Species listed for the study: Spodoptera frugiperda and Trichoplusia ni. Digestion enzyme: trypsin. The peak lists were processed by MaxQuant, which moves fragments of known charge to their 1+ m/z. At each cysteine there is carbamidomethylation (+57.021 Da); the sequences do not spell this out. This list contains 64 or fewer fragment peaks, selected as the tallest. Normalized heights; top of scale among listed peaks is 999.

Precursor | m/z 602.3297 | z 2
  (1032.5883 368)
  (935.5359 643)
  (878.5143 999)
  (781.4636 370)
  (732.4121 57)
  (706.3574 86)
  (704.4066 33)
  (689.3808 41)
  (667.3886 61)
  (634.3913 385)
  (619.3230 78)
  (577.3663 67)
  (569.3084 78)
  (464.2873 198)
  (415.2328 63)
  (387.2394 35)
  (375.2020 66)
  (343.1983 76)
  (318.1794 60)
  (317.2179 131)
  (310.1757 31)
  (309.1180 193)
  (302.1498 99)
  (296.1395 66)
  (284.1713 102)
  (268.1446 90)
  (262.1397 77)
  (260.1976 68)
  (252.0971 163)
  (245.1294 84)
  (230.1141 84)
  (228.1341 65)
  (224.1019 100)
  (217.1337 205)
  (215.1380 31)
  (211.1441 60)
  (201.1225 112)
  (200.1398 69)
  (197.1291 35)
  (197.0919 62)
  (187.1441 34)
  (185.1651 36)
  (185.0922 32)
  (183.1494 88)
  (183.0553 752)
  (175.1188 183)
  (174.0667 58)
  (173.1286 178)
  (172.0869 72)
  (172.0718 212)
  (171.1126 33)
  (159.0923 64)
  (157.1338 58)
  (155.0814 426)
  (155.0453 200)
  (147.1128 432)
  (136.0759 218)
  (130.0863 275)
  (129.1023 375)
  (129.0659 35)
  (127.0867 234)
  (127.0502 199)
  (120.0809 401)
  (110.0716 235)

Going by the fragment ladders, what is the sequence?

The precursor sits at m/z 602.3297 with charge 2+, so the neutral mass is 1202.645 Da.

Start at 19.018 (water plus a proton) and follow the y series from the C-terminus:
y1 147.1128: +128.0950 = K
y2 260.1976: +113.0848 = L/I
y3 317.2179: +57.0203 = G
y4 464.2873: +147.0694 = F
y5 577.3663: +113.0790 = L/I
y6 634.3913: +57.0250 = G
y7 781.4636: +147.0723 = F
y8 878.5143: +97.0507 = P
y9 935.5359: +57.0216 = G
y10 1032.5883: +97.0524 = P
Step from the final y ion to the whole peptide (MH+): 171.06 = a gap, perhaps G + N

Combined: (171.06 Da)PGPFGLFGLK. These steps give only the mass of each gap. Read L as L or I.

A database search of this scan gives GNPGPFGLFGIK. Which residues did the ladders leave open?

171.06 = GN (calculated 171.064)
The peptide's calculated mass is 1202.645 Da.

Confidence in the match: very strong
Assignments: 147.1128 = y1 +K; 260.1976 = y2 +I; 317.2179 = y3 +G; 464.2873 = y4 +F; 577.3663 = y5 +L; 634.3913 = y6 +G; 781.4636 = y7 +F; 878.5143 = y8 +P; 935.5359 = y9 +G; 1032.5883 = y10 +P; 172.0718 = b2 +GN; 129.1023 = y1-H2O; 130.0863 = y1-NH3; 155.0453 = b2-NH3; 252.0971 = b3-NH3; 309.1180 = b4-NH3; 127.0867 = int. PG-CO; 155.0814 = int. PG; 171.1126 = int. GL; 217.1337 = int. PF-CO; 245.1294 = int. PF; 302.1498 = int. GPF; 318.1794 = int. FGL; 375.2020 = int. GLFG; 415.2328 = int. PFGL; 569.3084 = int. PGPFGL; 619.3230 = int. PFGLFG; 120.0809 = F immonium